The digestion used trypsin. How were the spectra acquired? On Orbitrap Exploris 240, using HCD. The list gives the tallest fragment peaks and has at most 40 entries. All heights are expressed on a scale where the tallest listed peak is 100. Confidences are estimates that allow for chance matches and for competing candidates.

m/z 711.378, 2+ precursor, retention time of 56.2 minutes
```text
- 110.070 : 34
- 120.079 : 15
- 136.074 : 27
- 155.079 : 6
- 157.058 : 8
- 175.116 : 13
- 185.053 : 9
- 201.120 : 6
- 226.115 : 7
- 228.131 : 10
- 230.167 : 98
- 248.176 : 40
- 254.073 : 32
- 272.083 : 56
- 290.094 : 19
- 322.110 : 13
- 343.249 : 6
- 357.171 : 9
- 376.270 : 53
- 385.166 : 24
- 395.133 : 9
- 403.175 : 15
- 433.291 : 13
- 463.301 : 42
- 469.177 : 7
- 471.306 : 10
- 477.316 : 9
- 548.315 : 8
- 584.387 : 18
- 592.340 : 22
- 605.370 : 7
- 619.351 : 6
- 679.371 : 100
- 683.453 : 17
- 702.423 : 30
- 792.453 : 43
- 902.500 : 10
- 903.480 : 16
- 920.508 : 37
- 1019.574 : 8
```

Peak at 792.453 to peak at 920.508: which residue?
For a gap of 128.055, the match is glutamine (Q), with residue mass 128.059.

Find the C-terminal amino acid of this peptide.
K, lysine.

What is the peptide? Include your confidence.
  DSSLVQLSESK[TMT6plex] | 0.99

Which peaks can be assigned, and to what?
185.053 b2-H2O; 201.120 SL internal; 228.131 VQ internal; 230.167 cleaved tag; 272.083 b3-H2O; 290.094 b3; 376.270 y1; 385.166 b4-H2O; 403.175 b4; 463.301 y2; 592.340 y3; 679.371 y4; 792.453 y5; 902.500 y6-H2O; 903.480 y6-NH3; 920.508 y6; 1019.574 y7

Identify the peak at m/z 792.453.
That's y5 at m/z 792.453, in other words the last 5 residues (LSESK), charge 1+.

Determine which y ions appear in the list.
y1, y2, y3, y4, y5, y6 and y7.

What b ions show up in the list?
b3 and b4.